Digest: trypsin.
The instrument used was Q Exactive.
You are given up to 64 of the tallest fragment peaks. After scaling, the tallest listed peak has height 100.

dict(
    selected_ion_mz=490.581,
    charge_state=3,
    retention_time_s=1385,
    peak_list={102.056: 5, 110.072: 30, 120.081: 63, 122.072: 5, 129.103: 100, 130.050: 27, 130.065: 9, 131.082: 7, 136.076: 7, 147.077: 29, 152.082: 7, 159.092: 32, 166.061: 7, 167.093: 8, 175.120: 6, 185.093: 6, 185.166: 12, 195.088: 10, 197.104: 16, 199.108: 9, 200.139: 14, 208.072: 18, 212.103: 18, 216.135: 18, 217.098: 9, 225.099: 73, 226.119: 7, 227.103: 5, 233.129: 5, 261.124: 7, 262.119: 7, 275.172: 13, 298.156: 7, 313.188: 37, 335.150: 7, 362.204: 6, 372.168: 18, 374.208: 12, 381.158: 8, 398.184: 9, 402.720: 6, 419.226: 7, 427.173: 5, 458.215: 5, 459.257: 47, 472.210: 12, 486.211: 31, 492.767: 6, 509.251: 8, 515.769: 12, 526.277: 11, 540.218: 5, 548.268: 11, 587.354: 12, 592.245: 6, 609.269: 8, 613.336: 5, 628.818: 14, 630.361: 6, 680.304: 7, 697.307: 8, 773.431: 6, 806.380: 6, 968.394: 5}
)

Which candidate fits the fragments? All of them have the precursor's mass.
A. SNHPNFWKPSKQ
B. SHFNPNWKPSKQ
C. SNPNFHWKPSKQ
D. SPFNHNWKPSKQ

B, that is, SHFNPNWKPSKQ.

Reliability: confident
Peaks accounted for:
- b2, 225.099
- imm F, 120.081
- y4, 459.257
- int(KPS), 313.188
- imm W, 159.092
- b4, 486.211
- imm H, 110.072
- y1, 147.077
- y1-NH3, 130.050
- int(NP), 212.103
- b3, 372.168
- int(SK), 216.135
- a2, 197.104
- y2, 275.172
- y5, 587.354
- int(PNWK), 526.277
- int(PNW), 398.184
- b6, 697.307
- int(FN), 262.119
- y8^2+, 492.767
- int(PS), 185.093
- y6, 773.431
- y3, 362.204
- a4, 458.215